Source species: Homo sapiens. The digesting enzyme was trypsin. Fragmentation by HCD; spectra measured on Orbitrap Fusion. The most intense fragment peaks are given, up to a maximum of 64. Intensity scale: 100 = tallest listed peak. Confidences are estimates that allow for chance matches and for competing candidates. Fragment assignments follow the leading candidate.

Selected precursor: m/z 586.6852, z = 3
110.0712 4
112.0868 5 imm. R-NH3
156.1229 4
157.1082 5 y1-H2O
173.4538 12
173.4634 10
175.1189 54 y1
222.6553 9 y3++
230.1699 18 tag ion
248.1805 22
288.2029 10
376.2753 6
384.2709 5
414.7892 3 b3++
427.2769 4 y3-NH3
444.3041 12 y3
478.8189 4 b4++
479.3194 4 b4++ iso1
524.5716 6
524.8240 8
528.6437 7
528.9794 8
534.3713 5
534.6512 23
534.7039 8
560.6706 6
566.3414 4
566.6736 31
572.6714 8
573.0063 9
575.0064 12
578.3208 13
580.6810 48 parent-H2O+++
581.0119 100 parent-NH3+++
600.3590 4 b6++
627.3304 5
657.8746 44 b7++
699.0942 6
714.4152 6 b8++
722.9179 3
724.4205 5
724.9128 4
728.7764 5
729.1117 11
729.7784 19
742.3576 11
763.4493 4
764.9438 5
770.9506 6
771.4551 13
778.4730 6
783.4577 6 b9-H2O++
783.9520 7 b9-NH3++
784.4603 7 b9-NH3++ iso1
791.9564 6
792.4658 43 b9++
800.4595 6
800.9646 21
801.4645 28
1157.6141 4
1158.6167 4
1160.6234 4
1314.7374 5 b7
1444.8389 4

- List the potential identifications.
  [TMT6plex]-LK[TMT6plex]QQNEDLRR (confident, 99%)

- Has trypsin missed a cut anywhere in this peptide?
  No cut occurred after K2 and R9, so the count is 2.

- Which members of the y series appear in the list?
  y1 and y3.

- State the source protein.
  Alpha-(1,6)-fucosyltransferase (FUT8, Q9BYC5), residues 53 to 62.

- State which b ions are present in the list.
  b3, b4, b6, b7, b8 and b9.